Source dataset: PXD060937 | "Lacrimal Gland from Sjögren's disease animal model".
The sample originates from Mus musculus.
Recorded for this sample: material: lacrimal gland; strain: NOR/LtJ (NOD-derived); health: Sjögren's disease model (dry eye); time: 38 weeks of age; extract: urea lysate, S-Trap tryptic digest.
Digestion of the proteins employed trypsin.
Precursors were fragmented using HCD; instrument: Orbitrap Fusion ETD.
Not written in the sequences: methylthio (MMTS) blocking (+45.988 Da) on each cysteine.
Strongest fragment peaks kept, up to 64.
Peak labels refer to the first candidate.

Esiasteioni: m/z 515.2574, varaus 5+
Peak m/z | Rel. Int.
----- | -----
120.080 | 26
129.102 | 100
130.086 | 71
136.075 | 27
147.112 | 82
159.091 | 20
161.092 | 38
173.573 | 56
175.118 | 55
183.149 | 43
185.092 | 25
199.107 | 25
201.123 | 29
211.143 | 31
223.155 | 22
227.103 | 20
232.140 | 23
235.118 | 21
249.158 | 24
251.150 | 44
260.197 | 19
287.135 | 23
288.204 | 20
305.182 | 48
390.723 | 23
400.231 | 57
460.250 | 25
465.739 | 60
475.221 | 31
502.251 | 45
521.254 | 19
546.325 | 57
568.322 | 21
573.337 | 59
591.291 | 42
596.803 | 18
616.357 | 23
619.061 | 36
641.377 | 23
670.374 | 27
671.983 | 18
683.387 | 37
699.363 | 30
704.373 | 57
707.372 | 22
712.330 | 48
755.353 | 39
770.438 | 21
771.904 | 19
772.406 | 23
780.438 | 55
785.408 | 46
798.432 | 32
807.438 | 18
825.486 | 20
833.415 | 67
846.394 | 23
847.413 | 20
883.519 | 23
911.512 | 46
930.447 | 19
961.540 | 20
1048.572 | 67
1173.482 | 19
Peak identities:
129.102  y1-H2O
147.112  y1
130.086  y1-NH3
546.325  y5
780.438  y7
712.330  y12++
161.092  a2
683.387  y6
475.221  y12+++
287.135  int. SQA
390.723  y7++
260.197  y2
Likeliest peptide: TSNRPLMVIHHLDECPHSQALK
ID confidence: 90%
Modified residues: only the fixed ones
Chemical formula: C109H178N34O32S3
Monoisotopic mass: 2571.2509 Da
Precursor mass error: -0.1 ppm
Explained intensity: 26%
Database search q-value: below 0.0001
Precursor neutral mass: 2571.251 Da